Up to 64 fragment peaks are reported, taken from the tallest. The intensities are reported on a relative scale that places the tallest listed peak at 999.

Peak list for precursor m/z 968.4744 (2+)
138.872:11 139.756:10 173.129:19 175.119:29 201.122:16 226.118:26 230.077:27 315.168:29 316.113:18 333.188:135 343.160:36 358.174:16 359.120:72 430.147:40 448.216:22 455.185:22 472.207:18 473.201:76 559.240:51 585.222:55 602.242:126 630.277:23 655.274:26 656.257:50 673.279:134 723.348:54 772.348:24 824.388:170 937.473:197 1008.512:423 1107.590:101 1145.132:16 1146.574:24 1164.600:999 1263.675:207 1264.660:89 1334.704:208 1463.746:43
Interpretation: [Carbamyl]-SLNDEAVGVALTQFDSAR - 0.70
Peak identities:
1164.600	y11
1008.512	y9
1334.704	y13
1263.675	y12
937.473	y8
824.388	y7
333.188	y3
673.279	b6
602.242	b5
1107.590	y10
473.201	b4
359.120	internal-NDE
585.222	b5-NH3
723.348	y6
656.257	b6-NH3
1463.746	y14
343.160	internal-LND
175.119	y1
230.077	internal-ND
655.274	b6-H2O
226.118	b2-H2O
772.348	b7
448.216	y4
455.185	b4-H2O
316.113	internal-DEA
472.207	internal-LNDE
358.174	b3

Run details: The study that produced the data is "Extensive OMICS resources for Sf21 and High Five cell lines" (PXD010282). Species in the dataset: Spodoptera frugiperda and Trichoplusia ni. Sample conditions: strain: High Five; material: cells; extract: tryptic peptides, high pH reversed-phase prefractionated; method: MaxQuant Andromeda peak list, HCD FTMS. Protease used: trypsin. Charge deconvolution was applied to those fragments whose charge was readable.